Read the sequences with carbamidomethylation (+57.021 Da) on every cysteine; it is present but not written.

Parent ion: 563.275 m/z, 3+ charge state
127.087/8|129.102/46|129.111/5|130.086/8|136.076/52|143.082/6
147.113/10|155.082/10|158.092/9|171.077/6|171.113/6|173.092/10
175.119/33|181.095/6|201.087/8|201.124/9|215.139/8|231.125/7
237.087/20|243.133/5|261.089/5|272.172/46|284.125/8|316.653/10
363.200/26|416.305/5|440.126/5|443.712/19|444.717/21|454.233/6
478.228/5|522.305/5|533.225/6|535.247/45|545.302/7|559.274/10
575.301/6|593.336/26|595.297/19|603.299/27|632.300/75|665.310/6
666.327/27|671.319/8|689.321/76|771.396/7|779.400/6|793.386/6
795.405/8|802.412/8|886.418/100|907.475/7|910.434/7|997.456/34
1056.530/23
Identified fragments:
y1 +R	175.119
y3 +TS	363.200
y4 +D	478.228
y5 +G	535.247
y6 +P	632.300
y6++	316.653
y7 +G	689.321
y8 +L	802.412
b5	603.299
b7 +PA	771.396
b8 +D	886.418
b8++	443.712
b10 +LG	1056.530
y1-NH3	158.092
y7-H2O	671.319
a5	575.301
int. GP-CO	127.087
int. GP	155.082
int. LG	171.113
int. PAD	284.125
int. PADLG	454.233
Best match: [Gln->pyro-Glu]-QHRPTPADLGPGDTSR
P(correct): 0.99
Mods: cyclisation to pyroglutamate on the N-terminus | Elemental formula: C70H110N24O25 | Monoisotopic mass: 1686.8074 Da | Intensity explained: 52% | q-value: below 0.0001 | Protein: Centrosomal protein of 170 kDa protein B (Cep170b, Q80U49) | Residues: 1004-1019 | Observed mass: 1686.803 Da

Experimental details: organism=Mus musculus. Experimental condition: material: whole brain lysate immunoprecipitate; treatment: control IgG IP; extract: gel plug in-gel tryptic digest. Enzyme: trypsin. MS used: Q Exactive Plus.